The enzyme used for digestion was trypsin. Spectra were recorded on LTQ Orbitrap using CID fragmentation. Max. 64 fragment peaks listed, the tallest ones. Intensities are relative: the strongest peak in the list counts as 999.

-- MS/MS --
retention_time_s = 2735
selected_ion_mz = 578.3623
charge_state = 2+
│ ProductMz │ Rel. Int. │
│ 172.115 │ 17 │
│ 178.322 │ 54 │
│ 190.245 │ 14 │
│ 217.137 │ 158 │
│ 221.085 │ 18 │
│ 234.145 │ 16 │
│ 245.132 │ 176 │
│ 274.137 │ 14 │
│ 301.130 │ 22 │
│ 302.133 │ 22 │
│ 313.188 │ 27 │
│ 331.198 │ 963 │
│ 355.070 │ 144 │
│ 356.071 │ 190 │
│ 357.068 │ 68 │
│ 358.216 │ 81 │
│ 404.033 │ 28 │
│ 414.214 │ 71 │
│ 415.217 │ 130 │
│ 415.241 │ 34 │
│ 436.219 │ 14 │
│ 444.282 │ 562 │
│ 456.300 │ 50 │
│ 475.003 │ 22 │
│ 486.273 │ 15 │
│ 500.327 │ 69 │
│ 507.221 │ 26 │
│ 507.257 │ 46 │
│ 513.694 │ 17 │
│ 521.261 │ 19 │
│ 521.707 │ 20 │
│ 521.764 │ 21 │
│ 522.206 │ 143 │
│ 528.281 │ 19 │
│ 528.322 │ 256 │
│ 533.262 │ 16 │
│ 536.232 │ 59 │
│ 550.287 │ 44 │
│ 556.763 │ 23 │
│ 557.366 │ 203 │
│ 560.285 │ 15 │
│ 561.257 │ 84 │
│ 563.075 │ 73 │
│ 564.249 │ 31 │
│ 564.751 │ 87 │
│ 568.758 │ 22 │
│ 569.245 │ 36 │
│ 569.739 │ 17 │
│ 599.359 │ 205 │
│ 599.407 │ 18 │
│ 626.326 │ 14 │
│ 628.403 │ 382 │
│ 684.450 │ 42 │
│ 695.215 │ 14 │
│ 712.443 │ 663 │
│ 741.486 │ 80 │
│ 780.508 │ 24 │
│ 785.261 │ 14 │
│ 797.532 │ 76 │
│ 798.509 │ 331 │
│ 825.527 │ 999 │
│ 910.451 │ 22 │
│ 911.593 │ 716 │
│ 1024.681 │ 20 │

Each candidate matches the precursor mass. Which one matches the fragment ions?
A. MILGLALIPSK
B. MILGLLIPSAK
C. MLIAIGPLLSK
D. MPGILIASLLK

The answer is MILGLALIPSK, option A. Matched fragment ions of the b and y series: 17 for A, 10 for B, 9 for C and 1 for D.

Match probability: 0.99
What each peak is: b8 = 825.527, y3 = 331.198, y9 = 911.593, b7 = 712.443, y4 = 444.282, y6 = 628.403, y8 = 798.509, b5 = 528.322, b6 = 599.359, y5 = 557.366, b2 = 245.132, a2 = 217.137, b3 = 358.216, y7 = 741.486, a8 = 797.532, a5 = 500.327, y9^2+ = 456.300, a7 = 684.450, b4 = 415.241, y3-18 = 313.188, y10 = 1024.681, y2 = 234.145